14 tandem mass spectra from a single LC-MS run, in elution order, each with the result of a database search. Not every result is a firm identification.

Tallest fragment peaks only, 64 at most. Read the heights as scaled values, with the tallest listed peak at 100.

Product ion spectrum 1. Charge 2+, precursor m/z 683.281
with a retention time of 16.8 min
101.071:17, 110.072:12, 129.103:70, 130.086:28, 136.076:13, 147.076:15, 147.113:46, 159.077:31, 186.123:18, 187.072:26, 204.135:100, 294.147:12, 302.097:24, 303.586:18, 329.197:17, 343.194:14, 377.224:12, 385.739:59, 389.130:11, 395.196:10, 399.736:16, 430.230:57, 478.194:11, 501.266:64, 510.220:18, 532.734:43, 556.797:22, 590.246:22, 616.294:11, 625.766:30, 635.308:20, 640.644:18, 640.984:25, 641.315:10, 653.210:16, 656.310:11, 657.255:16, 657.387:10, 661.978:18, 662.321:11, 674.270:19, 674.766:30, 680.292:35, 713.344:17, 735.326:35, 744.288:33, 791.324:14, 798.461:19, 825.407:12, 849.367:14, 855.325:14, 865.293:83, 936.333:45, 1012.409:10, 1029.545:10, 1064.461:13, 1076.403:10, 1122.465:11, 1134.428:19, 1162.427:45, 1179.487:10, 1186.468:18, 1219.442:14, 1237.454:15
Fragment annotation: no assignments
Likeliest peptide: unassigned

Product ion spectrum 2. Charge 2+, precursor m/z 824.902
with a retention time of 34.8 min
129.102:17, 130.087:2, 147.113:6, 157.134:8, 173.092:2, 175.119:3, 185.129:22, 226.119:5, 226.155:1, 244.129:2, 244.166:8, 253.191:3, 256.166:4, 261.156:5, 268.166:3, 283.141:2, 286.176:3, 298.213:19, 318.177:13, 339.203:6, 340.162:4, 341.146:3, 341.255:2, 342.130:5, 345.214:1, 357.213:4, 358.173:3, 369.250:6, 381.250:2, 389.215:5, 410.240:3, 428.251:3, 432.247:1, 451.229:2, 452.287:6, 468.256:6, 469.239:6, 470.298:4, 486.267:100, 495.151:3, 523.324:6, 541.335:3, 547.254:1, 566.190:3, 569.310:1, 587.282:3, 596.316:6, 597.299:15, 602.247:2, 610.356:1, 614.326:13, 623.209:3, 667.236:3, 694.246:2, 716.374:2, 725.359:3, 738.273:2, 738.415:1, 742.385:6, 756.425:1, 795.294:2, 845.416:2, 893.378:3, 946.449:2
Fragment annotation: 147.113 is y1 +K; 261.156 is y2 +N; 318.177 is y3 +G; 389.215 is y4 +A; 486.267 is y5 +P; 614.326 is y6 +Q; 742.385 is y7 +Q; 893.378 is y8 +C[Trioxidation]; 185.129 is b2 +AL; 298.213 is b3 +L; 369.250 is b4 +A; 470.298 is b5 +T; 541.335 is b6 +A; 756.425 is b8 +SQ; 129.102 is y1-H2O; 130.087 is y1-NH3; 244.129 is y2-NH3; 469.239 is y5-NH3; 597.299 is y6-NH3; 725.359 is y7-NH3; 452.287 is b5-H2O; 523.324 is b6-H2O; 610.356 is b7-H2O; 738.415 is b8-H2O; 157.134 is a2; 341.255 is a4; 173.092 is AT internal; 226.119 is QP internal; 268.166 is LAT-H2O internal; 286.176 is LAT internal; 340.162 is PAGN internal; 357.213 is LATA internal; 495.151 is SQC[Trioxidation]Q internal
Likeliest peptide: ALLATASQC[Trioxidation]QQPAGNK - 0.90

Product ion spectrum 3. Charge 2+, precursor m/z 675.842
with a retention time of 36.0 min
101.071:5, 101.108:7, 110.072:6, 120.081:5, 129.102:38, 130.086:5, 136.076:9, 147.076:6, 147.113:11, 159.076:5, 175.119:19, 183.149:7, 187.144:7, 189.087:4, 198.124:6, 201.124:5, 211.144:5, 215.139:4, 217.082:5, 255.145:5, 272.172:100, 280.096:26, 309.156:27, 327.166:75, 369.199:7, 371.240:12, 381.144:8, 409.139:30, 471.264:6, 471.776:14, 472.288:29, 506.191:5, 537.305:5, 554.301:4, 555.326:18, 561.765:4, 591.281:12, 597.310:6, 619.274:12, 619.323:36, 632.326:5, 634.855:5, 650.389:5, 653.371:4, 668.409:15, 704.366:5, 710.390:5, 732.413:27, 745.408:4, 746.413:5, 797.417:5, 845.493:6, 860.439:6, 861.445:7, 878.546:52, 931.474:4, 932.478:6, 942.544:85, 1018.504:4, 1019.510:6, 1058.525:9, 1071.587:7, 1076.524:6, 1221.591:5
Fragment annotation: 175.119 is y1 +R; 272.172 is y2 +P; 371.240 is y3 +V; 472.288 is y4 +T; 619.323 is y5 +M[Oxidation]; 732.413 is y6 +I; 845.493 is y7 +I; 942.544 is y8 +P; 471.776 is y8 2+; 1071.587 is y9 +E; 280.096 is b2 +KC[Trioxidation]; 409.139 is b3 +E; 506.191 is b4 +P; 619.274 is b5 +I; 255.145 is y2-NH3; 555.326 is y5-CH4SO; 668.409 is y6-CH4SO; 878.546 is y8-CH4SO; 101.108 is a1; 381.144 is a3; 591.281 is a5; 183.149 is PI-CO internal; 201.124 is TV internal; 211.144 is PI internal; 471.264 is PIIM[Oxidation] internal
Likeliest peptide: KC[Trioxidation]EPIIM[Oxidation]TVPR - 0.85

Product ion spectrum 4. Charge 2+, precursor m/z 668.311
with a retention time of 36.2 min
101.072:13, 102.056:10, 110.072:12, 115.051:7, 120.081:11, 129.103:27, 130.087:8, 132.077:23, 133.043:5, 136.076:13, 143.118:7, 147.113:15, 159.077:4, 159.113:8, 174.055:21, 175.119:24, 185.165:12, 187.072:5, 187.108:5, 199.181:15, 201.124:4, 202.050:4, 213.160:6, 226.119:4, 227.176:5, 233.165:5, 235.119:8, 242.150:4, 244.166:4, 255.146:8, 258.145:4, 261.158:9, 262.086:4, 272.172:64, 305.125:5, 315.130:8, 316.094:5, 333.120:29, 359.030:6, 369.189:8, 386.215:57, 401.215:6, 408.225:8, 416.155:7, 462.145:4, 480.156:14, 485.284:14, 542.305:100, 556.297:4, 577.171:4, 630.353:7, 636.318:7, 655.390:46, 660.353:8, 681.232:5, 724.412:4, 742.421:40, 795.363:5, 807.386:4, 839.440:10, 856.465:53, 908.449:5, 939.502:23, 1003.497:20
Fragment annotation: 175.119 is y1 +R; 272.172 is y2 +P; 386.215 is y3 +N; 485.284 is y4 +V; 542.305 is y5 +G; 655.390 is y6 +L; 742.421 is y7 +S; 856.465 is y8 +N; 1003.497 is y9 +M[Oxidation]; 333.120 is b2 +NW[Dioxidation]; 480.156 is b3 +M[Oxidation]; 681.232 is b5 +NS; 255.146 is y2-NH3; 369.189 is y3-NH3; 724.412 is y7-H2O; 839.440 is y8-NH3; 939.502 is y9-CH4SO; 316.094 is b2-NH3; 416.155 is b3-CH4SO; 462.145 is b3-H2O; 577.171 is b4-NH3; 305.125 is a2; 201.124 is SL internal; 258.145 is SLG internal; 262.086 is M[Oxidation]N internal
Likeliest peptide: NW[Dioxidation]M[Oxidation]NSLGVNPR - 0.90

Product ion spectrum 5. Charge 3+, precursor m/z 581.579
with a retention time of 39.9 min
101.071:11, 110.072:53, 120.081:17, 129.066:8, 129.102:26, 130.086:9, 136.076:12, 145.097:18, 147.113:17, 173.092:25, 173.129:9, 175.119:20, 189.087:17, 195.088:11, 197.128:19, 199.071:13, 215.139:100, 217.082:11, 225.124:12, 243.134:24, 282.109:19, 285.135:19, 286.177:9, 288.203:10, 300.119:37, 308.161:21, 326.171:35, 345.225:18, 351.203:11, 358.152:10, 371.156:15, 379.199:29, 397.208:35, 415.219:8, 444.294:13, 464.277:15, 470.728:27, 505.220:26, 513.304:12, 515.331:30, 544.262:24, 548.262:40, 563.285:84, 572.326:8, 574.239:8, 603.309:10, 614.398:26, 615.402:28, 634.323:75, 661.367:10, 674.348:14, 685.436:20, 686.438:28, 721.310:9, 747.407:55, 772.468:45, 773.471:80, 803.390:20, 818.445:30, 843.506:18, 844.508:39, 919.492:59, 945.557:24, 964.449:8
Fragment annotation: 147.113 is y1 +K; 603.309 is y5; 674.348 is y6 +A; 803.390 is y7 +E; 470.728 is y8 2+ +H; 544.262 is y9 2+ +F; 195.088 is b2 +HG; 358.152 is b3 +Y; 505.220 is b4 +F; 129.102 is y1-H2O; 130.086 is y1-NH3; 101.071 is imm. Q; 110.072 is imm. H; 120.081 is imm. F; 136.076 is imm. Y
Likeliest peptide: HGYFC[Trioxidation]FHEAAEQQK - 0.75

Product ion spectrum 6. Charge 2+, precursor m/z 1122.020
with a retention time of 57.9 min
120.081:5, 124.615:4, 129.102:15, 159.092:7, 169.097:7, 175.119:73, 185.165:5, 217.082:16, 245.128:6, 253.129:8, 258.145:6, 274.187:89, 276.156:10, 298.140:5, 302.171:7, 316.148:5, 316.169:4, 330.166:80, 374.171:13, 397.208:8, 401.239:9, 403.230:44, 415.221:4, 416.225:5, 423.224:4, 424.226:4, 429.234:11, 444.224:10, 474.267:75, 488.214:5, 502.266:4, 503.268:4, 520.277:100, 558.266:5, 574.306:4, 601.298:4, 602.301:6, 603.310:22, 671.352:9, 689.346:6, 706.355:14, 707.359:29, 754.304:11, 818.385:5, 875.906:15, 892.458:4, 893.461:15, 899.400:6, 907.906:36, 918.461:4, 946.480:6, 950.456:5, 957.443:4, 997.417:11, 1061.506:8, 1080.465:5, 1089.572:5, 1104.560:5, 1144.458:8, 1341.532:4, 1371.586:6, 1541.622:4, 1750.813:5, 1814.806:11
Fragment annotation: 175.119 is y1 +R; 274.187 is y2 +V; 403.230 is y3 +E; 474.267 is y4 +A; 603.310 is y5 +E; 754.304 is y6 +C[Trioxidation]; 997.417 is y8 +KD; 1144.458 is y9 +M[Oxidation]; 1371.586 is y11 +NL; 1814.806 is y15; 907.906 is y15 2+; 957.443 is y16 2+ +V; 217.082 is b2 +TD; 330.166 is b3 +L; 429.234 is b4 +V; 1080.465 is y9-CH4SO; 1750.813 is y15-CH4SO; 875.906 is y15-CH4SO 2+; 899.400 is y15-NH3 2+; 302.171 is a3; 401.239 is a4; 169.097 is PA internal; 444.224 is PAFQ internal; 503.268 is NLM[Oxidation]K internal; 558.266 is PAFQN internal; 671.352 is PAFQNL internal; 120.081 is imm. F
Likeliest peptide: TDLVPAFQNLM[Oxidation]KDC[Trioxidation]EAEVR - 0.90

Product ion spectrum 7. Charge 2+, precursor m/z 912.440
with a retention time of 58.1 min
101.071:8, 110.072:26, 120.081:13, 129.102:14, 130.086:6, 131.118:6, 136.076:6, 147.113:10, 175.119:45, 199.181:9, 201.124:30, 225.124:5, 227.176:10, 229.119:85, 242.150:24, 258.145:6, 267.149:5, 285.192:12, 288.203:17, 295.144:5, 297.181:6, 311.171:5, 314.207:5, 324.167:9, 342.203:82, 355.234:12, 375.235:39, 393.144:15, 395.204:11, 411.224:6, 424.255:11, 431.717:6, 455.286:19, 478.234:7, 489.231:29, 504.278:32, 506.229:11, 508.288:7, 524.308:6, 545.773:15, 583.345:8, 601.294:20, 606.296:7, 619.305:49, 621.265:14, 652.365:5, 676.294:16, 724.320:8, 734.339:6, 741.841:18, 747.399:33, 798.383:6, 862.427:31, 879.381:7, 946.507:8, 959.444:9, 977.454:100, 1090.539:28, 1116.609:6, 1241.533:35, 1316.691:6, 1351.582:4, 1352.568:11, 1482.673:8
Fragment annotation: 175.119 is y1 +R; 288.203 is y2 +I; 375.235 is y3 +S; 504.278 is y4 +E; 619.305 is y5 +D; 747.399 is y6 +K; 862.427 is y7 +D; 431.717 is y7 2+; 977.454 is y8 +D; 489.231 is y8 2+; 1090.539 is y9 +L; 545.773 is y9 2+; 1241.533 is y10 +C[Trioxidation]; 621.265 is y10 2+; 1482.673 is y12 +LQ; 741.841 is y12 2+; 798.383 is y13 2+ +I; 229.119 is b2 +DL; 342.203 is b3 +I; 455.286 is b4 +L; 583.345 is b5 +Q; 734.339 is b6 +C[Trioxidation]; 601.294 is y5-H2O; 959.444 is y8-H2O; 1351.582 is y11-H2O; 1352.568 is y11-NH3; 676.294 is y11-H2O 2+; 201.124 is a2; 314.207 is a3; 199.181 is LI-CO internal; 227.176 is LI internal; 242.150 is LQ internal; 355.234 is ILQ internal; 393.144 is LQC[Trioxidation] internal; 506.229 is ILQC[Trioxidation] internal; 101.071 is imm. Q
Likeliest peptide: DLILQC[Trioxidation]LDDKDESIR - 0.90

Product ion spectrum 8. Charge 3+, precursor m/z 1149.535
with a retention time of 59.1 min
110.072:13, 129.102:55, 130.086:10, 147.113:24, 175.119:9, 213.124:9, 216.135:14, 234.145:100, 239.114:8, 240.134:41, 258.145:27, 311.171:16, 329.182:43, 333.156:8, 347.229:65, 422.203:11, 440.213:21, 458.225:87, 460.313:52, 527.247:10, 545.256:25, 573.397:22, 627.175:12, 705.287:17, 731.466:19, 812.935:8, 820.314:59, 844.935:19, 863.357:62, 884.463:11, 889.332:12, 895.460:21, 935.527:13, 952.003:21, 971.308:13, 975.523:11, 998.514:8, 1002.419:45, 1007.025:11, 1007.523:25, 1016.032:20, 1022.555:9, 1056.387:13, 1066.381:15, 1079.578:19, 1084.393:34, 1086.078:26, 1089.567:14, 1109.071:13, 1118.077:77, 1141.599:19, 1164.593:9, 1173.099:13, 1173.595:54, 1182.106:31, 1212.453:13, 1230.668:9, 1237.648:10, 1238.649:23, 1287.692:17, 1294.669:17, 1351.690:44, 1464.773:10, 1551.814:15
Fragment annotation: 147.113 is y1 +K; 234.145 is y2 +S; 347.229 is y3 +I; 460.313 is y4 +L; 573.397 is y5 +L; 731.466 is y7 +GT; 935.527 is y9 +GM[Oxidation]; 1022.555 is y10 +S; 1079.578 is y11 +G; 1237.648 is y13 +GT; 1294.669 is y14 +G; 1351.690 is y15 +G; 1464.773 is y16 +L; 1551.814 is y17 +S; 844.935 is y18 2+ +H; 895.460 is y19 2+ +T; 952.003 is y20 2+ +L; 1016.032 is y21 2+ +Q; 1089.567 is y22 2+ +F; 1118.077 is y23 2+ +G; 1182.106 is y24 2+ +Q; 1238.649 is y25 2+ +L; 258.145 is b2 +KE; 329.182 is b3 +A; 458.225 is b4 +E; 545.256 is b5 +S; 705.287 is b6 +C[Carbamidomethyl]; 820.314 is b7 +D; 971.308 is b8 +C[Trioxidation]; 1084.393 is b9 +L; 1212.453 is b10 +Q; 129.102 is y1-H2O; 130.086 is y1-NH3; 216.135 is y2-H2O; 1230.668 is y14-CH4SO; 1287.692 is y15-CH4SO; 812.935 is y18-CH4SO 2+; 1007.025 is y21-H2O 2+; 1007.523 is y21-NH3 2+; 1086.078 is y23-CH4SO 2+; 1109.071 is y23-H2O 2+; 1173.099 is y24-H2O 2+; 1173.595 is y24-NH3 2+; 240.134 is b2-H2O; 311.171 is b3-H2O; 440.213 is b4-H2O; 527.247 is b5-H2O; 1066.381 is b9-H2O; 239.114 is TH internal; 333.156 is QGF internal; 110.072 is imm. H
Likeliest peptide: KEAESC[Carbamidomethyl]DC[Trioxidation]LQGFQLTHSLGGGTGSGM[Oxidation]GTLLISK - 0.75; alternatively EKAESC[Carbamidomethyl]DC[Trioxidation]LQGFQLTHSLGGGTGSGM[Oxidation]GTLLISK - 0.15
The order of two neighbouring residues is in doubt.

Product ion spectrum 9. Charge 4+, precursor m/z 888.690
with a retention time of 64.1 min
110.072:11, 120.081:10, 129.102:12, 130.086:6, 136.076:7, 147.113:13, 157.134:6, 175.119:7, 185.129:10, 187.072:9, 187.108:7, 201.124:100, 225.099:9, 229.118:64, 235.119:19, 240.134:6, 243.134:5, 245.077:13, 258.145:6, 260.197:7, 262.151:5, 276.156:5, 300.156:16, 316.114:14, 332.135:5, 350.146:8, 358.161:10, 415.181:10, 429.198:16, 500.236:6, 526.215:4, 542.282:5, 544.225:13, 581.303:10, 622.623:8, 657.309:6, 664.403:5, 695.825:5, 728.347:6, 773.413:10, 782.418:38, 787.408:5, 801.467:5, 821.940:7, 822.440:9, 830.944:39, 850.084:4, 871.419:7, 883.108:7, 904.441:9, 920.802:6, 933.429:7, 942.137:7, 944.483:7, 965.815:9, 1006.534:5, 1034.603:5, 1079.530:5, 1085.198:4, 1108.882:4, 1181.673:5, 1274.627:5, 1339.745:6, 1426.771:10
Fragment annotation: 147.113 is y1 +K; 260.197 is y2 +L; 664.403 is y6; 801.467 is y7 +H; 871.419 is y22 3+; 904.441 is y23 3+ +V; 942.137 is y24 3+ +L; 965.815 is y25 3+ +A; 229.118 is b2 +DL; 300.156 is b3 +A; 415.181 is b4 +D; 544.225 is b5 +E; 657.309 is b6 +L; 728.347 is b7 +A; 129.102 is y1-H2O; 130.086 is y1-NH3; 526.215 is b5-H2O; 201.124 is a2; 157.134 is LA-CO internal; 185.129 is LA internal; 187.072 is AD internal; 240.134 is GSL-H2O internal; 243.134 is EL internal; 245.077 is DE internal; 258.145 is GSL internal; 316.114 is ADE internal; 358.161 is DEL internal; 429.198 is LADE internal; 110.072 is imm. H; 120.081 is imm. F
Likeliest peptide: DLADELALVDVMEDKLKGEM[Dioxidation]M[Oxidation]DLQHGSLFLK - 0.15; alternatively DLADELALVDVM[Oxidation]EDKLKGEMM[Dioxidation]DLQHGSLFLK - 0.15; alternatively DLADELALVDVM[Oxidation]EDKLKGEM[Dioxidation]MDLQHGSLFLK - 0.10
These differ only in where the modification sits.

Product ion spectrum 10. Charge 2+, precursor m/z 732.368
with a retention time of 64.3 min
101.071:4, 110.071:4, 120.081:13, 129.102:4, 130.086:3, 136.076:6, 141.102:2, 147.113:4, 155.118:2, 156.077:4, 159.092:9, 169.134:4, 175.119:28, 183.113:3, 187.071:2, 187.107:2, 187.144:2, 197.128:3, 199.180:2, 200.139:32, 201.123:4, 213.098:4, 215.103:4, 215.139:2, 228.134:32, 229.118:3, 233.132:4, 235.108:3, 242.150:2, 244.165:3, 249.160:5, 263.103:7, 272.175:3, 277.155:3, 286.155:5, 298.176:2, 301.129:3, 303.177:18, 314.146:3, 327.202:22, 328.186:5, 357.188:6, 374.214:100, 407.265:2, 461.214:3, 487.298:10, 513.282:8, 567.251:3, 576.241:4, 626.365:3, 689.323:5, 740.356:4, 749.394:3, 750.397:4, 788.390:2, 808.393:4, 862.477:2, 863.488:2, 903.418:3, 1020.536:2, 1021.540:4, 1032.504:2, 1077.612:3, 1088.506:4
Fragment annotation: 175.119 is y1 +R; 303.177 is y2 +Q; 374.214 is y3 +A; 487.298 is y4 +I; 228.134 is b2 +NI; 327.202 is b3 +V; 513.282 is b4 +W; 626.365 is b5 +I; 357.188 is y3-NH3; 200.139 is a2; 286.155 is VW internal; 101.071 is imm. Q; 159.092 is imm. W
Likeliest peptide: NIVWIAEC[Trioxidation]IAQR - 0.85

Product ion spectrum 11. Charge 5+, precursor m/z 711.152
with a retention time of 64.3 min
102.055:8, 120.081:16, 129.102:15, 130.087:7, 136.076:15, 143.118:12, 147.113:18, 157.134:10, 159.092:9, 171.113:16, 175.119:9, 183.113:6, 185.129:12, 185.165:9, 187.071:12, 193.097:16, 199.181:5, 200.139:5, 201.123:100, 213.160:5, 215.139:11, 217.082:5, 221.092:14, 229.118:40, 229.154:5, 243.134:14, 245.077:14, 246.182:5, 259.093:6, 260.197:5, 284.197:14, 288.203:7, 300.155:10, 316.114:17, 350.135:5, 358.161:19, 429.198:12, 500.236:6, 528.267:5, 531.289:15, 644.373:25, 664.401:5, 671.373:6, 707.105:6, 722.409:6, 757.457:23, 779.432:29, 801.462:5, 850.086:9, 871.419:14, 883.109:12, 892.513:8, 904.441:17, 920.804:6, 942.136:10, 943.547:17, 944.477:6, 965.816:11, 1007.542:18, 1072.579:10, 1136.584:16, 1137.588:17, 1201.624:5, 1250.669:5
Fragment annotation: 147.113 is y1 +K; 260.197 is y2 +L; 664.401 is y6; 801.462 is y7 +H; 871.419 is y22 3+; 904.441 is y23 3+ +V; 942.136 is y24 3+ +L; 965.816 is y25 3+ +A; 229.118 is b2 +DL; 300.155 is b3 +A; 129.102 is y1-H2O; 130.087 is y1-NH3; 1136.584 is b11-H2O; 201.123 is a2; 284.197 is ALV internal; 316.114 is ADE internal; 358.161 is DEL internal; 429.198 is LADE internal; 102.055 is imm. E; 120.081 is imm. F; 1137.588 is b11-H2O 13C
Likeliest peptide: DLADELALVDVMEDKLKGEM[Dioxidation]M[Oxidation]DLQHGSLFLK - 0.15; alternatively DLADELALVDVM[Oxidation]EDKLKGEMM[Dioxidation]DLQHGSLFLK - 0.10; alternatively DLADELALVDVM[Oxidation]EDKLKGEM[Dioxidation]MDLQHGSLFLK - 0.10
These differ only in where the modification sits.

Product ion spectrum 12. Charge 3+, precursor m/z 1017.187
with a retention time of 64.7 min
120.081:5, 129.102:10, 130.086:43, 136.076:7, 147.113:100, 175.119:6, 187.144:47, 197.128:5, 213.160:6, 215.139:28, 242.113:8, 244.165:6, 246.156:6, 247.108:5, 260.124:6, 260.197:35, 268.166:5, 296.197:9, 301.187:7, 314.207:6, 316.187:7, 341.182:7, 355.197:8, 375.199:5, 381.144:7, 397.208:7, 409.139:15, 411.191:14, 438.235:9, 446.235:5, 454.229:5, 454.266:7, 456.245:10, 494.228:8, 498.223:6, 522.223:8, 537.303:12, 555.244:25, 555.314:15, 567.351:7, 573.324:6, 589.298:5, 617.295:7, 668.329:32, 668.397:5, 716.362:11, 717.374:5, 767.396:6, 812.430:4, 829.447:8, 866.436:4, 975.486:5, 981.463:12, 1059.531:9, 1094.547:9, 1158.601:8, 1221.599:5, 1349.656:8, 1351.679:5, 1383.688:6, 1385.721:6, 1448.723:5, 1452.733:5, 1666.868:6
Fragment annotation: 147.113 is y1 +K; 260.197 is y2 +I; 411.191 is y3 +C[Trioxidation]; 498.223 is y4 +S; 555.244 is y5 +G; 668.329 is y6 +I; 767.396 is y7 +V; 1383.688 is y13; 215.139 is b2 +TL; 316.187 is b3 +T; 573.324 is b6 +GTV; 1666.868 is b17; 129.102 is y1-H2O; 130.086 is y1-NH3; 375.199 is y7-H2O 2+; 197.128 is b2-H2O; 355.197 is b4-H2O; 456.245 is b5-H2O; 555.314 is b6-H2O; 668.397 is b7-H2O; 187.144 is a2; 213.160 is VI internal; 242.113 is TGT-H2O internal; 260.124 is TGT internal; 268.166 is PVA internal; 296.197 is TVI-H2O internal; 314.207 is TVI internal; 397.208 is PVAE internal; 409.139 is IGSC[Trioxidation] internal; 454.229 is PVAEG internal; 617.295 is PVAEGY internal; 136.076 is imm. Y
Likeliest peptide: TLTGTVIDSGDGVTHVIPVAEGYVIGSC[Trioxidation]IK - 0.40

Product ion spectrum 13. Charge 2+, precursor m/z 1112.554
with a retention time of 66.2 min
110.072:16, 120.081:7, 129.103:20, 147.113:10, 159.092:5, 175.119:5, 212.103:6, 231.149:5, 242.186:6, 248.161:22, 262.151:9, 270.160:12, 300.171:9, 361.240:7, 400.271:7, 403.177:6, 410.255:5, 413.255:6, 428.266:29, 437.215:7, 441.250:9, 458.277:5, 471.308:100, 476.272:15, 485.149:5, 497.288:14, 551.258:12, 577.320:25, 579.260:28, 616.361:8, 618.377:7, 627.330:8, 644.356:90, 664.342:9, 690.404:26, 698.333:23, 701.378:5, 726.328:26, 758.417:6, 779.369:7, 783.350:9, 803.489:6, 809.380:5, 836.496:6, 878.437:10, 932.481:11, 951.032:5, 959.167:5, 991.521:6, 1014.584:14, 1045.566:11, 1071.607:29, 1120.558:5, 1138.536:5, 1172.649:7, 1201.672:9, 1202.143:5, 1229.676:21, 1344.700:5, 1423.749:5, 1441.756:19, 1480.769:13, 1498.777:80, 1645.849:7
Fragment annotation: 147.113 is y1 +K; 248.161 is y2 +T; 476.272 is y4 +DI; 577.320 is y5 +T; 690.404 is y6 +L; 803.489 is y7 +I; 1014.584 is y9 +PN; 1071.607 is y10 +G; 1172.649 is y11 +T; 1229.676 is y12 +G; 1344.700 is y13 +D; 1441.756 is y14 +P; 1498.777 is y15 +G; 1645.849 is y16 +F; 242.186 is b2 +KI; 428.266 is b3 +W; 579.260 is b4 +C[Trioxidation]; 726.328 is b5 +F; 783.350 is b6 +G; 129.103 is y1-H2O; 664.342 is y13-NH3 2+; 1423.749 is y14-H2O; 1480.769 is y15-H2O; 410.255 is b3-H2O; 400.271 is a3; 698.333 is a5; 212.103 is PN internal; 300.171 is IW internal; 485.149 is WC[Trioxidation]F internal; 120.081 is imm. F; 159.092 is imm. W
Likeliest peptide: KIWC[Trioxidation]FGPDGTGPNILTDITK - 0.90

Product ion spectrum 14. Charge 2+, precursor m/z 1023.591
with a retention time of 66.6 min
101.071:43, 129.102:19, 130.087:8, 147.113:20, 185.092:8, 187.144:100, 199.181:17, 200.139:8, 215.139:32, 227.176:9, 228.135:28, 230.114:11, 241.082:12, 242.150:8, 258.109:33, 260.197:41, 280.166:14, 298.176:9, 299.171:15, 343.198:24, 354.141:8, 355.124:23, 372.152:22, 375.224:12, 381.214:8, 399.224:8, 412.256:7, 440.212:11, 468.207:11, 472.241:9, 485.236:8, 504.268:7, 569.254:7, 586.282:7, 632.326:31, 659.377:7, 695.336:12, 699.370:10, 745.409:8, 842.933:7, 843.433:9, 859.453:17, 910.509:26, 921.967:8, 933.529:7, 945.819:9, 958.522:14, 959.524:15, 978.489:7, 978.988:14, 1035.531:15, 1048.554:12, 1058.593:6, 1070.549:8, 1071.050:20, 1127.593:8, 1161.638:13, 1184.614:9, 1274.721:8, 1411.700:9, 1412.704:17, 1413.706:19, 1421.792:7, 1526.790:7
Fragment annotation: 147.113 is y1 +K; 933.529 is y8; 1048.554 is y9 +D; 1161.638 is y10 +L; 1274.721 is y11 +L; 1421.792 is y12 +F; 910.509 is y16 2+; 227.176 is b2 +II; 129.102 is y1-H2O; 130.087 is y1-NH3; 199.181 is a2
Likeliest peptide: IIPSLTFLLDSDLETLKK - 0.90

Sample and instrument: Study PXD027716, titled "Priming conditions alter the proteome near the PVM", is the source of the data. Sampled organism(s): Mus musculus. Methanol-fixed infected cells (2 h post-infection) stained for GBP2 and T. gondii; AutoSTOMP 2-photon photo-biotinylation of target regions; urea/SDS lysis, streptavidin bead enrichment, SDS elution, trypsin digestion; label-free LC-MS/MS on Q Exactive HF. Recorded for this sample: strain: T. gondii ME49 expressing GFP and luciferase; material: bone marrow-derived dendritic cells; treatment: Toxoplasma gondii infection; time: 2 h post-infection. The protein sample was treated with trypsin for digestion. Instrument used: Q Exactive HF. Fragmentation used: HCD.